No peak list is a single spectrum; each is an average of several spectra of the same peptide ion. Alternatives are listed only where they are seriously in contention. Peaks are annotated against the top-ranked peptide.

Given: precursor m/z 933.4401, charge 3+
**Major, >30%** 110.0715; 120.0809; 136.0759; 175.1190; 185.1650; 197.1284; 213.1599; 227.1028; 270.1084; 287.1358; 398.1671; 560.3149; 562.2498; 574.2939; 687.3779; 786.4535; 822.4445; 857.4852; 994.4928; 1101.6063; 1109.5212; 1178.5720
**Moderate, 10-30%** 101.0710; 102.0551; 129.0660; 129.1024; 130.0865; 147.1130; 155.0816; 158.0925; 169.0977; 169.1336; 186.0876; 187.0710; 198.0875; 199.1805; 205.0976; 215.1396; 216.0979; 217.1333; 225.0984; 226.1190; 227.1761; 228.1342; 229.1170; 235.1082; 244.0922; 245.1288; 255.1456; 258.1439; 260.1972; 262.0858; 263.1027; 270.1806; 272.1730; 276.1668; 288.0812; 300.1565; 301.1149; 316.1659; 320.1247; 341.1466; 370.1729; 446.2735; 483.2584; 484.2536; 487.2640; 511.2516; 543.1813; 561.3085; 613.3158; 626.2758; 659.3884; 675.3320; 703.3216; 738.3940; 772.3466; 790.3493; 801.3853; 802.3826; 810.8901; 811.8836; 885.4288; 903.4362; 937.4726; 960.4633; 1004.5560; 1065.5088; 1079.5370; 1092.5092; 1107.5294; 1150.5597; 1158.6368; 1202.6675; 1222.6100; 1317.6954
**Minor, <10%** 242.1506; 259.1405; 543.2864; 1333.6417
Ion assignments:
m/z 175.1190: y1 +R
m/z 276.1668: y2 +T
m/z 446.2735: y4 +AV
m/z 560.3149: y5 +N
m/z 659.3884: y6 +V
m/z 822.4445: y7 +Y
m/z 937.4726: y8 +D
m/z 994.4928: y9 +G
m/z 1109.5212: y10 +D
m/z 1222.6100: y11 +L
m/z 263.1027: b2 +FD
m/z 320.1247: b3 +G
m/z 703.3216: b6 +FVH
m/z 790.3493: b7 +S
m/z 903.4362: b8 +I
m/z 960.4633: b9 +G
m/z 158.0925: y1-NH3
m/z 259.1405: y2-NH3
m/z 543.2864: y5-NH3
m/z 1092.5092: y10-NH3
m/z 801.3853: y15-H2O(2+)
m/z 772.3466: b7-H2O
m/z 885.4288: b8-H2O
m/z 235.1082: a2
m/z 675.3320: a6
m/z 226.1190: int APG
m/z 258.1439: int SIG
m/z 270.1084: int PGD
m/z 288.0812: int DGD
m/z 301.1149: int GDQ
m/z 341.1466: int APGD
m/z 398.1671: int PGDQ
m/z 511.2516: int PGDQL
m/z 626.2758: int PGDQLD
m/z 101.0710: imm(Q)
m/z 110.0715: imm(H)
m/z 120.0809: imm(F)
m/z 136.0759: imm(Y)
m/z 561.3085: y5+i
First choice: FDGFVHSIGF(+0.98)APGDQLDGDYVNAVTR
Conf.: 99%
Calculated mass: 2797.2984 Da | Explained intensity: 45% | Cleavages seen: 16 of 25 | Protein's organism: Escherichia coli | Order not fixed by the main ion series: F1-D2, F4-H6, F10-Q15, A23-V24

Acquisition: The sample material stems from Escherichia coli. For these spectra the fragmentation method was HCD.